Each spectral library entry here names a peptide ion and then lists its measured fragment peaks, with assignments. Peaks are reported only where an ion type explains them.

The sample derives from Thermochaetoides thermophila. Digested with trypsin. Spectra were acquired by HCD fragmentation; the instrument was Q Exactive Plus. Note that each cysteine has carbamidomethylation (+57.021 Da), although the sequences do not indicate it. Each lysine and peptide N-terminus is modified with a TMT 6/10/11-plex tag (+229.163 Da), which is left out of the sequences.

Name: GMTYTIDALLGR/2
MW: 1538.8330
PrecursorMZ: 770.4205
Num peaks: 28
136.08 13 Imm-Y
175.12 19 y(1)
215.11 8 y(2)-17
230.17 30 intact tag
232.14 10 y(2)
287.19 11 b(1)
328.20 8 y(3)-17
345.22 5 y(3)
390.24 5 a(2)
418.23 12 b(2)
458.31 5 y(4)
519.28 17 b(3)
529.34 100 y(5)
644.37 6 y(6)
654.35 5 a(4)
682.34 21 b(4)
757.45 6 y(7)
761.42 17 parent-18^2
765.38 6 b(5)-18
783.39 25 b(5)
858.50 12 y(8)
896.47 8 b(6)
1011.50 87 b(7)
1021.57 13 y(9)
1082.53 40 b(8)
1122.61 17 y(10)
1195.62 22 b(9)
1253.65 8 y(11)
Match confidence: 99%

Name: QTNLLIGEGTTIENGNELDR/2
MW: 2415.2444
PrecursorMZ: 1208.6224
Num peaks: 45
112.09 4 Imm-R-17
175.12 43 y(1)
230.17 25 intact tag
290.15 4 y(2)
329.18 4 int TNL
330.23 15 a(1)
358.23 38 b(1)
403.23 10 y(3)
459.28 18 b(2)
545.32 9 a(3)
573.32 47 b(3)
629.29 5 y(5)-17
646.31 4 y(5)
658.41 20 a(4)
686.40 73 b(4)
703.34 9 y(6)
771.49 10 a(5)
782.47 3 b(5)-17
799.49 100 b(5)
800.35 6 y(7)-17
817.38 23 y(7)
884.57 5 a(6)
895.55 3 b(6)-17
912.57 63 b(6)
946.42 14 y(8)
969.59 16 b(7)
1059.51 8 y(9)
1070.64 4 a(8)
1098.63 19 b(8)
1155.65 5 b(9)
1160.55 8 y(10)
1199.62 30 parent-18^2
1200.12 86 parent-17^2
1256.71 4 b(10)
1261.59 5 y(11)
1318.62 29 y(12)
1357.75 4 b(11)
1447.66 8 y(13)
1452.81 3 b(12)-18
1470.84 3 b(12)
1486.67 3 y(14)-18
1487.66 5 y(14)-17
1504.68 59 y(14)
1599.88 4 b(13)
1617.76 25 y(15)
Match confidence: 99%

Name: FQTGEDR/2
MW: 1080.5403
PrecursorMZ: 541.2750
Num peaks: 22
112.09 10 Imm-R-17
158.09 14 y(1)-17
175.12 100 y(1)
230.17 49 intact tag
273.12 16 y(2)-17
290.14 80 y(2)
349.24 11 a(1)
377.24 22 b(1)
476.21 7 y(4)
477.30 5 a(2)
505.29 25 b(2)
532.27 18 parent-18^2
560.23 6 y(5)-17
577.26 11 y(5)
578.35 5 a(3)
606.34 18 b(3)
663.37 24 b(4)
688.29 6 y(6)-17
705.32 18 y(6)
764.41 30 a(5)
792.41 78 b(5)
907.43 78 b(6)
Match confidence: 99%

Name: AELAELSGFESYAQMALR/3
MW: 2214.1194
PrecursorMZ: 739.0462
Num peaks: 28
120.08 46 Imm-F
136.08 13 Imm-Y
175.12 11 y(1)
230.17 11 intact tag
277.12 8 int FE
288.20 7 y(2)
359.24 8 y(3)
430.25 8 b(2)
490.28 11 y(4)
543.33 20 b(3)
614.37 33 b(4)
618.34 20 y(5)
689.37 39 y(6)
715.42 7 a(5)
743.41 100 b(5)
852.44 26 y(7)
856.50 29 b(6)
925.51 6 b(7)-18
939.47 58 y(8)
943.53 18 b(7)
982.54 15 b(8)-18
1000.55 35 b(8)
1050.50 6 y(9)-18
1068.51 34 y(9)
1147.62 6 b(9)
1215.58 10 y(10)
1272.60 13 y(11)
1359.64 10 y(12)
Match confidence: 99%